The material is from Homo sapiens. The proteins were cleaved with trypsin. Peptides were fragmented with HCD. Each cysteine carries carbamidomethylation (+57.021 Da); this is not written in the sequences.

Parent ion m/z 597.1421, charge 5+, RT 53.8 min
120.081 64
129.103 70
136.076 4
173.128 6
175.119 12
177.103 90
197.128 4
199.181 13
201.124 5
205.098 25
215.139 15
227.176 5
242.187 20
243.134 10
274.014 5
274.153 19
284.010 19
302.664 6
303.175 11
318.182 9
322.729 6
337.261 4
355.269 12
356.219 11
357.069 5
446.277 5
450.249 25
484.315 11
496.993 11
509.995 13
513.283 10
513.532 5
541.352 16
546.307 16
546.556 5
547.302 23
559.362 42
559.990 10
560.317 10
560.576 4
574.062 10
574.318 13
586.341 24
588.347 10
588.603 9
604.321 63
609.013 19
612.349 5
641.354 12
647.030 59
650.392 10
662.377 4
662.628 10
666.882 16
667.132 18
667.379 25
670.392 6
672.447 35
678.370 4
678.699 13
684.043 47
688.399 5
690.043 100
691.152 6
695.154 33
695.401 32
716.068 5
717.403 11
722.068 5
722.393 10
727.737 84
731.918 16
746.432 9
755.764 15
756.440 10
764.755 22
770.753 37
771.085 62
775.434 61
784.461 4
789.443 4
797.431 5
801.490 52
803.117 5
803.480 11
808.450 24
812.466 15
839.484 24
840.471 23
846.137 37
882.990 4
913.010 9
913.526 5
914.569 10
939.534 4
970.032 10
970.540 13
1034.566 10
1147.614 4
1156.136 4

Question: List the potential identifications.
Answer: GFLKLIEIENFKSYKGRQIIGPFQR 0.99

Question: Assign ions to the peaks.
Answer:
- 175.119: y1+
- 303.175: y2+
- 450.249: y3+
- 547.302: y4+
- 274.153: y4++
- 604.321: y5+
- 302.664: y5++
- 717.403: y6+
- 586.341: y10++
- 650.392: y11++
- 731.918: y12++
- 775.434: y13++
- 839.484: y14++
- 559.990: y14+++
- 913.010: y15++
- 609.013: y15+++
- 970.032: y16++
- 647.030: y16+++
- 1034.566: y17++
- 690.043: y17+++
- 727.737: y18+++
- 770.753: y19+++
- 808.450: y20+++
- 846.137: y21+++
- 205.098: b2+
- 318.182: b3+
- 446.277: b4+
- 559.362: b5+
- 672.447: b6+
- 801.490: b7+
- 914.569: b8+
- 755.764: b19+++
- 812.466: b21+++
- 541.352: b5-H2O+
- 784.461: b7-NH3+
- 177.103: a2+
- 199.181: internal LI-CO
- 215.139: internal IE-CO
- 227.176: internal LI
- 242.187: internal LK
- 243.134: internal IE
- 355.269: internal LKL
- 356.219: internal LIE
- 484.315: internal KLIE
- 120.081: Imm-F
- 136.076: Imm-Y
- 771.085: y19+++ iso1
- 970.540: y16++ iso1